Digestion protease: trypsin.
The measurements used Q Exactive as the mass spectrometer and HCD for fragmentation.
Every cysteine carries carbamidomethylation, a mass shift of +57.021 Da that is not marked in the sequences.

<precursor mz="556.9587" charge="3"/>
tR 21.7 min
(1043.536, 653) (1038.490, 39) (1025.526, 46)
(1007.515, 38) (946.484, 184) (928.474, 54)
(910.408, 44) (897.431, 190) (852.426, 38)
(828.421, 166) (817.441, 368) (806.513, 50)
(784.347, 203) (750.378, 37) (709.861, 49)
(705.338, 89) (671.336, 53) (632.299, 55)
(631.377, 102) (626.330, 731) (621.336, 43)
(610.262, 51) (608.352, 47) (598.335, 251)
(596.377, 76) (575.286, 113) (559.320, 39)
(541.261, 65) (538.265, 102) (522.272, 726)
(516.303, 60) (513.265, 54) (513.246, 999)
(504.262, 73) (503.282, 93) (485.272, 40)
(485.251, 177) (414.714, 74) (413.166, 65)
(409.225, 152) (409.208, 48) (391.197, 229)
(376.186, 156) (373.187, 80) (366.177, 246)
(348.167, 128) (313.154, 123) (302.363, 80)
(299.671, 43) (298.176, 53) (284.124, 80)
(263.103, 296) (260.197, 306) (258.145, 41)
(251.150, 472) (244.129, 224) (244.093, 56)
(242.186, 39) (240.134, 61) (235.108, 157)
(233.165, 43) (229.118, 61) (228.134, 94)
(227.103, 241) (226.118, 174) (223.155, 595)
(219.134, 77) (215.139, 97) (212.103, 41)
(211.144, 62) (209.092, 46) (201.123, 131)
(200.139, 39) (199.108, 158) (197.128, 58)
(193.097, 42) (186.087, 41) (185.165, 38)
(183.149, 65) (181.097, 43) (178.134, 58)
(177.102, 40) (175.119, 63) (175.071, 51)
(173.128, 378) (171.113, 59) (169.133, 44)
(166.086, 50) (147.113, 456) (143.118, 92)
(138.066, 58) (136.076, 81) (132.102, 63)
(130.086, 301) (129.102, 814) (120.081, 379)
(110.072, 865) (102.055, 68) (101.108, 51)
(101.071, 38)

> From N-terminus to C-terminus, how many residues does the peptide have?
A total of 14 residues.

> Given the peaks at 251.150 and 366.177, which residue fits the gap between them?
Measured gap 115.027 versus residue mass 115.027: a match to aspartate (D).

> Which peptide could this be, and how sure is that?
HIDFIPEGEKNEIK
Estimated probability: 99%

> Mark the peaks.
  513.246 b4
  110.072 H immonium
  129.102 y1-H2O
  626.330 b5
  522.272 y9²⁺
  1043.536 y9
  223.155 a2
  251.150 b2
  147.113 y1
  120.081 F immonium
  817.441 y7
  260.197 y2
  130.086 y1-NH3
  263.103 int(DF)
  598.335 a5
  366.177 b3
  227.103 int(PE)
  946.484 y8
  485.251 a4
  199.108 int(PE-CO)
  235.108 int(DF-CO)
  376.186 int(IDF)
  409.225 y7²⁺
  201.123 int(ID-CO)
  348.167 b3-H2O
  575.286 b10-NH3²⁺
  631.377 y5
  503.282 y4
  705.338 b12²⁺
  284.124 int(PEG)
  102.055 E immonium
  541.261 int(PEGEK)
  183.149 int(IP-CO)
  413.166 int(PEGE)
  211.144 int(IP)
  229.118 int(ID)
  240.134 int(EK-H2O)
  244.093 int(NE)
  632.299 b11-NH3²⁺
  928.474 y8-H2O
  513.265 y9-H2O²⁺
  101.108 K immonium
  709.861 y12²⁺
  1025.526 y9-H2O
  209.092 int(PE-H2O)
  258.145 int(EK)
  485.272 y4-H2O
  1038.490 b9
  242.186 y2-H2O
  852.426 b7

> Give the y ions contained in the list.
y1, y2, y4, y5, y7, y8, y9 and y12.

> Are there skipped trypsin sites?
1 altogether: after K10.

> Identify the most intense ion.
mz=513.246; ion=b4; description=the first 4 residues (HIDF), charge 1+

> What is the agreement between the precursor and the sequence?
The computed m/z is 556.9579; the error is therefore +1.4 ppm.